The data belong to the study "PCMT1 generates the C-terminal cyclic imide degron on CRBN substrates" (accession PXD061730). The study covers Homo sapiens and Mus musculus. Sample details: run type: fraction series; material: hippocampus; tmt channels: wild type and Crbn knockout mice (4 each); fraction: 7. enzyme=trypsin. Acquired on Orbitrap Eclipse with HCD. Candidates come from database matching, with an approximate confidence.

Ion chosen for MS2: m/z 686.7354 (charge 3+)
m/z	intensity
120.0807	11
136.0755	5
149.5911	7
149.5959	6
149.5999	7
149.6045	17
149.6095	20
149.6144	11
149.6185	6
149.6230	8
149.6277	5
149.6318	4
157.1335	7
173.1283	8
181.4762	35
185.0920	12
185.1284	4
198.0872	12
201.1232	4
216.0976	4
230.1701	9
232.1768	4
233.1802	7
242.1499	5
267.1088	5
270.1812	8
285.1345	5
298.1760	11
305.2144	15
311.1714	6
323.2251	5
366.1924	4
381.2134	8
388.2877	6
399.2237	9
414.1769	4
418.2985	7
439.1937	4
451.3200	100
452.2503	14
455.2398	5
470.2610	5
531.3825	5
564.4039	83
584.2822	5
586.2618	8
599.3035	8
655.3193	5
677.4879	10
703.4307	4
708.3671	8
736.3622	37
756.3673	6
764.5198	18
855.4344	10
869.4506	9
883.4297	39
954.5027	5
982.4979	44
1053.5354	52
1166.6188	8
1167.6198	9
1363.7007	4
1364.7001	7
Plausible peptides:
- (+42.01)-AALTAEHFVALQSLLK(+304.21) (confidence 0.99)
Mods: acetylation on the N-terminus and a TMTpro tag on K16; Molecular formula: C89[13C]7H157N21[15N]2O26; Calculated monoisotopic mass: 2057.1846 Da; Mass error: -0.1 ppm; Matched intensity: 73%; From protein: COMM domain-containing protein 9 (Commd9, Q8K2Q0); Location: 2-17; Species: Mus musculus; Measured neutral mass: 2057.184 Da; Stretches of unproven order: A1-A2
Fragment annotation:
120.0807	11	Imm-F
136.0755	5	unknown
149.5911	7	unknown
149.5959	6	unknown
149.5999	7	unknown
149.6045	17	unknown
149.6095	20	unknown
149.6144	11	unknown
149.6185	6	unknown
149.6230	8	unknown
149.6277	5	unknown
149.6318	4	unknown
157.1335	7	internal AL-CO
173.1283	8	internal SL-CO
181.4762	35	unknown
185.0920	12	b2
185.1284	4	internal AL
198.0872	12	internal QS-H2O
201.1232	4	internal SL
216.0976	4	internal QS
230.1701	9	unknown
232.1768	4	unknown
233.1802	7	unknown
242.1499	5	internal LQ
267.1088	5	internal EH
270.1812	8	a3
285.1345	5	internal HF
298.1760	11	b3
305.2144	15	tag ion
311.1714	6	unknown
323.2251	5	unknown
366.1924	4	unknown
381.2134	8	b4-H2O
388.2877	6	unknown
399.2237	9	b4
414.1769	4	internal EHF
418.2985	7	unknown
439.1937	4	internal TAEH
451.3200	100	y1
452.2503	14	b5-H2O
455.2398	5	internal HFVA
470.2610	5	b5
531.3825	5	unknown
564.4039	83	y2
584.2822	5	unknown
586.2618	8	unknown
599.3035	8	b6
655.3193	5	unknown
677.4879	10	y3
703.4307	4	unknown
708.3671	8	a7
736.3622	37	b7
756.3673	6	unknown
764.5198	18	y4
855.4344	10	a8
869.4506	9	unknown
883.4297	39	b8
954.5027	5	a9
982.4979	44	b9
1053.5354	52	b10
1166.6188	8	b11
1167.6198	9	b11 iso1
1363.7007	4	b13-H2O
1364.7001	7	b13-H2O iso1